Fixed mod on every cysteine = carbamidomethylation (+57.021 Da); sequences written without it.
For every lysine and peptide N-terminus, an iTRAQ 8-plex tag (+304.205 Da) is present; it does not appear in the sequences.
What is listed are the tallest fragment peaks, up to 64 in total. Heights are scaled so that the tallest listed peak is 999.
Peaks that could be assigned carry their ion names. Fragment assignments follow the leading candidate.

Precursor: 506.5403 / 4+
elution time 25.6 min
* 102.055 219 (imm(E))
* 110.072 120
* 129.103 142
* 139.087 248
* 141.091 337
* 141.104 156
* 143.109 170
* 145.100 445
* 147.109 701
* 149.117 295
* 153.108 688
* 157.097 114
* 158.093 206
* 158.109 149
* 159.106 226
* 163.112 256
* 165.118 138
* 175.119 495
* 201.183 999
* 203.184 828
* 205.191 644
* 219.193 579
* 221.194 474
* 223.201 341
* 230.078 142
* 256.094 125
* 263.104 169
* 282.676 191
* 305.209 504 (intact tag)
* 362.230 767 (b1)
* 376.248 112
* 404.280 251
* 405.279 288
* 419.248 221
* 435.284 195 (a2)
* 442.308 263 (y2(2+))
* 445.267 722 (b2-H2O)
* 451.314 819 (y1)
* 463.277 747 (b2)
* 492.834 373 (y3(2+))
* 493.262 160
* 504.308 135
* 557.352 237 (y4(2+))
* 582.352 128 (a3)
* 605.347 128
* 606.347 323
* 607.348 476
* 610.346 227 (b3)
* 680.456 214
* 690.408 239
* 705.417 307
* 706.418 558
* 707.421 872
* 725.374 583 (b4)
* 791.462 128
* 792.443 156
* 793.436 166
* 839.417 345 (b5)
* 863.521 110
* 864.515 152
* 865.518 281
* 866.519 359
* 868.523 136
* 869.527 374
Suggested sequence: GTFDNAETKK - 99%
Chemical formula: C68[13C]21H147N22[15N]3O27
Precursor error: -9.5 ppm
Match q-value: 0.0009
Measured neutral mass: 2022.132 Da
Residues the ladder does not order: none

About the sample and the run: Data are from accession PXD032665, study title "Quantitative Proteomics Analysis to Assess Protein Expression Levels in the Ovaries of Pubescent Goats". The sample under study is from Capra hircus. Conditions of this sample: strain: Anhui white goat; material: ovary; itraq mix: prepubertal and pubertal ovaries. The protease here was trypsin. The mass spectrometer used for acquisition was Q Exactive HF.